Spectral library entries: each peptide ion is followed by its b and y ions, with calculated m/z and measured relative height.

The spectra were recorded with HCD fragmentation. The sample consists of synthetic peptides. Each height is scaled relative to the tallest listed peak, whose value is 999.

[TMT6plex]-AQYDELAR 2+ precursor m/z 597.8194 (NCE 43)
175.119 999 y1
246.156 120 y2
301.207 360 b1
359.240 330 y3
429.266 470 b2
488.283 739 y4
592.329 150 b3
603.310 70 y5
707.356 719 b4
766.373 70 y6
836.399 519 b5
894.432 60 y7
949.483 90 b6

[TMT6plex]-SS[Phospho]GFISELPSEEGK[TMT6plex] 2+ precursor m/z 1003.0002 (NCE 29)
317.202 140 b1
376.276 400 y1
433.297 290 y2
484.201 160 b2
562.340 160 y3
688.290 170 b4
801.375 250 b5
875.467 999 y6
988.551 350 y7
1017.449 90 b7
1130.533 250 b8
1204.626 350 y9
1317.710 130 y10
1521.800 170 y12

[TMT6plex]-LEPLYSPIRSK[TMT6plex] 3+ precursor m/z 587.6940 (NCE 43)
310.208 40 y3++
343.254 689 b1
376.276 250 y1
415.276 90 y5++
458.793 70 y6++
463.308 460 y2
472.297 999 b2
540.324 50 y7++
569.350 210 b3
596.866 30 y8++
619.409 20 y3
645.393 480 y9++
649.887 20 b9++
682.434 430 b4
709.914 110 y10++
829.546 70 y5
845.497 110 b5
916.578 70 y6
932.529 110 b6
1079.641 60 y7
1192.725 30 y8
1289.778 70 y9

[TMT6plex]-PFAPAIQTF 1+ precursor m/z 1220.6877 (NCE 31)
327.223 10 b1
395.193 20 y3
474.291 519 b2
545.328 999 b3
642.381 80 b4
676.366 110 y6
713.418 559 b5
747.404 20 y7
826.502 410 b6
954.561 270 b7
1055.609 110 b8

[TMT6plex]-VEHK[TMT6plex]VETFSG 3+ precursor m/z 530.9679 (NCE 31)
163.071 532 y2
298.174 290 b3++
310.140 145 y3
329.239 64 b1
411.187 32 y4
458.281 193 b2
476.803 903 b4++
526.337 628 b5++
540.230 16 y5
590.858 999 b6++
595.340 48 b3
641.382 935 b7++
714.916 306 b8++

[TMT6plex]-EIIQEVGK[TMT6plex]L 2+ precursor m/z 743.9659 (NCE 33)
359.213 999 b1
472.297 839 b2
489.360 130 y2
546.381 549 y3
585.381 549 b3
645.450 380 y4
678.419 619 b8++
713.440 290 b4
774.492 250 y5
842.482 280 b5
902.551 280 y6
941.551 160 b6
998.572 50 b7
1015.635 280 y7
1128.719 140 y8

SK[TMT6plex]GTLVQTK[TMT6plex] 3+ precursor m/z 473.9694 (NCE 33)
302.187 60 b4++
303.195 50 y3++
358.729 70 b5++
376.276 609 y1
445.297 160 b2
477.323 949 y2
502.319 120 b3
603.366 370 b4
605.382 999 y3
704.450 260 y4
716.450 480 b5
815.519 110 b6
817.534 40 y5

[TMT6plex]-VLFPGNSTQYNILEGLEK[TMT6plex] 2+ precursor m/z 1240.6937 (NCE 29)
329.239 310 b1
376.276 250 y1
442.323 549 b2
505.318 120 y2
589.391 999 b3
618.402 50 y3
675.424 310 y4
686.444 20 b4
743.465 40 b5
804.466 140 y5
857.508 70 b6
917.551 210 y6
944.540 50 b7
946.502 230 y15++
1020.036 80 y16++
1030.635 70 y7
1045.588 40 b8
1076.578 20 y17++
1144.677 120 y8
1173.646 70 b9
1307.741 100 y9
1336.710 60 b10
1435.799 50 y10
1450.753 50 b11
1536.847 50 y11
1563.837 60 b12
1623.879 40 y12
1676.921 50 b13
1737.922 20 y13
1794.943 30 y14
1805.964 70 b14
1891.996 340 y15
1976.069 20 b16

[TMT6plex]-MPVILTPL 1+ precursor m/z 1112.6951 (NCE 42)
229.155 120 y2
330.202 10 y3
361.211 999 b1
458.263 350 b2
557.332 579 b3
670.416 240 b4
783.500 40 b5

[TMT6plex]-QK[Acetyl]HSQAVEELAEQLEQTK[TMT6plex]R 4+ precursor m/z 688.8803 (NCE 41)
175.119 230 y1
264.671 10 b2++
266.692 10 y2++
317.216 30 y3++
333.200 849 b3++
358.229 360 b1
376.716 889 b4++
381.245 170 y4++
440.746 999 b5++
445.766 40 y5++
476.264 819 b6++
502.309 70 y6++
525.798 130 b7++
528.334 819 b2
532.377 50 y2
566.338 200 y7++
590.320 130 b8++
630.859 180 y8++
633.424 50 y3
654.841 160 b9++
665.393 320 b3
666.378 410 y9++
711.383 30 b10++
722.920 270 y10++
752.425 150 b4
761.483 90 y4
787.441 230 y11++
851.962 290 y12++
880.484 60 b5
890.526 100 y5
901.497 120 y13++
937.015 80 y14++
951.521 50 b6
1003.610 80 y6
1050.589 20 b7
1131.668 60 y7
1260.711 80 y8
1289.698 20 b18++
1331.748 80 y9
1444.832 30 y10
1573.875 20 y11

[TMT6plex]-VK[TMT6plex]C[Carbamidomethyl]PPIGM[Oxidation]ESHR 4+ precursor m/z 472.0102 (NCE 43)
175.119 140 y1
312.178 30 y2
329.239 30 b1
343.752 529 b2++
399.210 90 y3
423.767 999 b3++
472.294 80 b4++
528.253 50 y4
577.362 20 b6++
605.873 20 b7++
732.309 20 y6

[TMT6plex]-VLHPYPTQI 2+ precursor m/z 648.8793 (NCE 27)
260.160 150 y2
329.239 30 b1
338.721 20 b4++
361.208 40 y3
420.252 210 b5++
442.323 110 b2
458.261 999 y4
468.779 30 b6++
519.303 150 b7++
579.382 669 b3
583.332 370 b8++
621.324 40 y5
676.434 50 b4
718.377 260 y6
839.498 849 b5
1037.598 30 b7

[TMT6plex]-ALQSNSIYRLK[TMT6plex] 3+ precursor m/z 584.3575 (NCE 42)
301.207 959 b1
323.234 60 y3++
376.276 999 y1
404.766 80 y4++
414.291 699 b2
461.308 70 y5++
489.360 859 y2
504.824 80 y6++
542.350 649 b3
561.845 40 y7++
605.361 110 y8++
629.382 250 b4
631.856 190 b9++
645.461 40 y3
669.391 220 y9++
688.398 30 b10++
725.933 290 y10++
743.425 340 b5
808.524 80 y4
830.457 500 b6
921.608 20 y5
943.541 110 b7
1008.640 70 y6
1106.604 70 b8
1122.683 50 y7
1209.715 160 y8
1337.774 80 y9

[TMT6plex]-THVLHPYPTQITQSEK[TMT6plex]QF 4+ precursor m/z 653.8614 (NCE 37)
166.086 180 y1
284.176 30 b3++
294.145 60 y2
331.218 60 b1
340.718 30 b4++
359.873 50 b7+++
409.248 619 b5++
425.906 70 b9+++
457.774 200 b6++
468.277 170 b2
468.593 30 b10+++
539.306 919 b7++
567.345 320 b3
587.832 40 b8++
638.356 320 b9++
651.403 400 y3
680.429 569 b4
702.385 999 b10++
758.927 200 b11++
768.417 30 y11++
780.445 190 y4
809.451 30 b12++
817.488 609 b5
867.477 480 y5
873.480 20 b13++
914.541 30 b6
995.536 160 y6
1077.604 160 b7
1096.584 100 y7